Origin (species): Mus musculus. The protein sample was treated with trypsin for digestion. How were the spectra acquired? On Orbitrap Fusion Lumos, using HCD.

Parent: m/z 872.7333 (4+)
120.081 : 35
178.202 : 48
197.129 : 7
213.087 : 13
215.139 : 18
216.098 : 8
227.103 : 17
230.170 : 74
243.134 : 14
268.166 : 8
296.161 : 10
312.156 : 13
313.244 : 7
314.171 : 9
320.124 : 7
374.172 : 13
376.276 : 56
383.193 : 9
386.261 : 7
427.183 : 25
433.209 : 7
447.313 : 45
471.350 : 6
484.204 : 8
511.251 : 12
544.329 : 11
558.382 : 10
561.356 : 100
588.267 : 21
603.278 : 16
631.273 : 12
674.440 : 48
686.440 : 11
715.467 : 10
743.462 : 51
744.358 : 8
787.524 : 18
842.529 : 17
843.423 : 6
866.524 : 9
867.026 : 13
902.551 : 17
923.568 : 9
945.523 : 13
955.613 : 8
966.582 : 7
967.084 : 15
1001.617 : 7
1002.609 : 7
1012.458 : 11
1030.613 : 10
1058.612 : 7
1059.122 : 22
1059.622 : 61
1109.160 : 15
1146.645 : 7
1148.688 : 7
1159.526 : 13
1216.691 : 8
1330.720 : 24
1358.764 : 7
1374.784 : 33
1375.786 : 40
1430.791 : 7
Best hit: ELASQPDVDGFLVGGASLK[TMT6plex]PEFVDIINAK[TMT6plex]
Conf.: confident
Other candidates: -
Modifications: a TMT 6/10/11-plex tag on K19 and a TMT 6/10/11-plex tag on K29
Chemical formula: C153[13C]8H257N35[15N]2O48
Theoretical neutral mass: 3486.9016 Da
Intensity explained: 69%
Backbone bonds with an ion: 17 of 28
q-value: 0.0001
Organism: Mus musculus
Observed mass: 3486.904 Da
Fragment ions: y3 (561.36); cleaved tag (230.17); y1 (376.28); y4 (674.44); y2 (447.31); y10 iso1 (1375.79); F immonium (120.08); y10 (1374.78); int PDVD (427.18); y16++ (1059.12); int PEFVD (588.27); a2 (215.14); y5 (787.52); int PE (227.10); y6 (902.55); y13++ iso1 (967.08); b2 (243.13); int PD (213.09); y11++ iso1 (867.03); b11 (1159.53); int PEF (374.17); int PDV (312.16); int PDVDGF (631.27); b5-H2O (511.25); y3-NH3 (544.33); b10 (1012.46); int SLK[TMT6plex] (558.38); b3-H2O (296.16); y15++ (1030.61); b4-H2O (383.19); y11++ (866.52); b3 (314.17); int PDVDG (484.20); int SQ (216.10); int DGF (320.12); y8 (1148.69); y13++ (966.58); int DGFL (433.21); y7 (1001.62); int LK[TMT6plex] (471.35)